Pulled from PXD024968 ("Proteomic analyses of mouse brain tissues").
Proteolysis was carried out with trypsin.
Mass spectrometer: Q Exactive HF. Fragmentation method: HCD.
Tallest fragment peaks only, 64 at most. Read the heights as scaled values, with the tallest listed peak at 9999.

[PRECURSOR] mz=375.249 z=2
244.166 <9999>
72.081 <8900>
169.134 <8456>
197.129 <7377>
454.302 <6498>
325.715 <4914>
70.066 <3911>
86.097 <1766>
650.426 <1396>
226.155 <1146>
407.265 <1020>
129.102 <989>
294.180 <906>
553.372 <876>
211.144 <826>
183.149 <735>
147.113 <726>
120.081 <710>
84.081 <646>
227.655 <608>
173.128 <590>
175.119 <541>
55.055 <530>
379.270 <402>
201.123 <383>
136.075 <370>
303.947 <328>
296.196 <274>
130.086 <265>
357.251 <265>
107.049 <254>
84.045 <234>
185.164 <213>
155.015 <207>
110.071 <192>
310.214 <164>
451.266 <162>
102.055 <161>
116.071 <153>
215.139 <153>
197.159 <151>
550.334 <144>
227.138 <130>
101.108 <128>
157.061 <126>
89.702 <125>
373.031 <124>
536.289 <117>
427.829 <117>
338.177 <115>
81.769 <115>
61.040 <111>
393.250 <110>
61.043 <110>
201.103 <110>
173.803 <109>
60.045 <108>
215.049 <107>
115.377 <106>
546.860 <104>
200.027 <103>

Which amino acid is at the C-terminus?
That is lysine (K).

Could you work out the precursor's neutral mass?
It is 748.483 Da, since (m/z − 1.00728) × 2 gives that value.

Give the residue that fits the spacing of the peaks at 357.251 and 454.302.
Difference 97.051, in line with proline (P) (residue mass 97.053).

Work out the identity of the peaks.
147.113  y1 +K
244.166  y2 +P
357.251  y3 +I
454.302  y4 +P
227.655  y4²⁺
553.372  y5 +V
650.426  y6 +P
325.715  y6²⁺
197.129  b2 +VP
296.196  b3 +V
393.250  b4 +P
129.102  y1-H2O
130.086  y1-NH3
226.155  y2-H2O
227.138  y2-NH3
169.134  a2
183.149  PI-CO internal
211.144  PI internal
294.180  PVP internal
310.214  VPI internal
407.265  PVPI internal
70.066  P immonium
72.081  V immonium
84.081  K-NH3 immonium
86.097  L/I immonium
101.108  K immonium

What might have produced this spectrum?
VPVPIPK, probability 99%

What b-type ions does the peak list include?
b2, b3 and b4.

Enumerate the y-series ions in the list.
y1, y2, y3, y4, y5 and y6.

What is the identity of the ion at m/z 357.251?
At m/z 357.251: y3, corresponding to the last 3 residues (IPK), charge 1+.

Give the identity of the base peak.
The peak at m/z 244.166 is y2: the last 2 residues (PK), charge 1+.